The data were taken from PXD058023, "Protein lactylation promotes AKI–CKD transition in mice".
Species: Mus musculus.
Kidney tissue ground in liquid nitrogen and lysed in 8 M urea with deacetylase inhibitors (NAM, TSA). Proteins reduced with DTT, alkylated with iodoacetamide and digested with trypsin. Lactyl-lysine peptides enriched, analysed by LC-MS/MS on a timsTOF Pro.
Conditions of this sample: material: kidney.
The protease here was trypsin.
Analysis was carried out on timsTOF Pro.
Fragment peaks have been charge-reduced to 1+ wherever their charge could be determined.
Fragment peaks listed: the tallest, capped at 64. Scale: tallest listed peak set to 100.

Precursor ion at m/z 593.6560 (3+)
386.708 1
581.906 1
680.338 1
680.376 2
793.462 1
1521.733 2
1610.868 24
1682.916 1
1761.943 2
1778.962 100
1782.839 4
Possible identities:
1) PAPLQHQVDIYQK[hydroxyisobutyryl]R	about even, 40%
Ions assigned:
- 680.38: y4
- 793.46: y5
- 1610.87: y12
- 386.71: b7(2+)
- 1778.96: p